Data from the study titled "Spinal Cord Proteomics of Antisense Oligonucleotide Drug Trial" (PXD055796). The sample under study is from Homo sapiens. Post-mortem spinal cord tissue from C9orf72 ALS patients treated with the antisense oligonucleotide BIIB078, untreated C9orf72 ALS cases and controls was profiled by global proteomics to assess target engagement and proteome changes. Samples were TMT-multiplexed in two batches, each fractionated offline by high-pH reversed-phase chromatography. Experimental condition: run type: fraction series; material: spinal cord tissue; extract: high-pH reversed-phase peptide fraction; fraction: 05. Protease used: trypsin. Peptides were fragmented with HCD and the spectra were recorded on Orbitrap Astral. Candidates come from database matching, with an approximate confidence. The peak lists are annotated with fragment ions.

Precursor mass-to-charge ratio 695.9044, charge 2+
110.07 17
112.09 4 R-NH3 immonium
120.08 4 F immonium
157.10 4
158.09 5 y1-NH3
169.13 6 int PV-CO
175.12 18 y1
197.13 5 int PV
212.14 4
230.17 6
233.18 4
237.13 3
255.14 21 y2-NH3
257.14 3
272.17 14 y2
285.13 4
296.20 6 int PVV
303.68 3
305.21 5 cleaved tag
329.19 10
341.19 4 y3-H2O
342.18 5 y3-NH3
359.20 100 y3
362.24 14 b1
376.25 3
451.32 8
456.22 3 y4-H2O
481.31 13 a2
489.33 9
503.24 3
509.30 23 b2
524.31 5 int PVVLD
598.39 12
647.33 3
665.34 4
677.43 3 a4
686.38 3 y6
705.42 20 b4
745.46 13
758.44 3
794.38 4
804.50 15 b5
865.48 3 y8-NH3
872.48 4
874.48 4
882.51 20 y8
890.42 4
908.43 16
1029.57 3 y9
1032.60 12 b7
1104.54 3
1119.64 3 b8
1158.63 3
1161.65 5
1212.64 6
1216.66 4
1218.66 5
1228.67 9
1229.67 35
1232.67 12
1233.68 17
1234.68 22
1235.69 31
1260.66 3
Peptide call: [+304.2071]-GFPVVLDSPR
Reliability: near certain, 99%
Modified residues: a TMTpro tag on the N-terminus
Chemical formula: C58[13C]7H104N14[15N]2O17
Calculated mass: 1389.7941 Da
Mass error: +0.1 ppm
Share of listed intensity explained: 53%
Bonds covered: 7 of 9
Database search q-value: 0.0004
Source protein: Protein-arginine deiminase type-2 (PADI2, Q9Y2J8)
Position in protein: 364-373
Organism: Homo sapiens
Measured neutral mass: 1389.794 Da
Order taken from the database: P3-V4, L6-D7